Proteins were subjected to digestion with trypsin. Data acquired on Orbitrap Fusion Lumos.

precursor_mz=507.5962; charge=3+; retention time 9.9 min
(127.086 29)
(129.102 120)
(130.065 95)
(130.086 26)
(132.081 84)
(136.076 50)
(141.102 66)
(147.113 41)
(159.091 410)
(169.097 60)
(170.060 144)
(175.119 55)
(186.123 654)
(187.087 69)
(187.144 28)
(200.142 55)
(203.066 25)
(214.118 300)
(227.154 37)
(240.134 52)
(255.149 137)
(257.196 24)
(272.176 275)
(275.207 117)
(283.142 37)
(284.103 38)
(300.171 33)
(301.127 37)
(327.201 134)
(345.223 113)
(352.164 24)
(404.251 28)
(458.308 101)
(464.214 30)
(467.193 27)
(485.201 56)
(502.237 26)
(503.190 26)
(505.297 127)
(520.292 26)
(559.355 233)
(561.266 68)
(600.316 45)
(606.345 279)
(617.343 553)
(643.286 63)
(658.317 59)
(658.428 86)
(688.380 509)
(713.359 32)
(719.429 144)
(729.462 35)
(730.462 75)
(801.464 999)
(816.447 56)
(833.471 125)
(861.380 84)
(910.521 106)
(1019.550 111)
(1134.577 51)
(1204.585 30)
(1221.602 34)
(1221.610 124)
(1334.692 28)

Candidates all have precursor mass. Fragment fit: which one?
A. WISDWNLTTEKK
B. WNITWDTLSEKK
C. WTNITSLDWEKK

Option A. The matched b and y ions number 12 for A, 5 for B and 4 for C.

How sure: very high
Annotation:
y1: 147.113
y2: 275.207
y3: 404.251
y4: 505.297
y5: 606.345
y6: 719.429
y7: 833.471
y8: 1019.550
y9: 1134.577
y10: 1221.610
y11: 1334.692
b2: 300.171
y1-H2O: 129.102
y1-NH3: 130.086
y2-H2O: 257.196
y7-NH3: 816.447
y10-NH3: 1204.585
a2: 272.176
internal SDWN: 503.190
imm W: 159.091
Looks chimeric with: YGKDPPMAVTLGLR, 3+, precursor 506.61. Ions: y1 175.119, y3 345.223, y4 458.308, b4 464.214, y5 559.355, b5 561.266, b6 658.317, y6 658.428, y7 729.462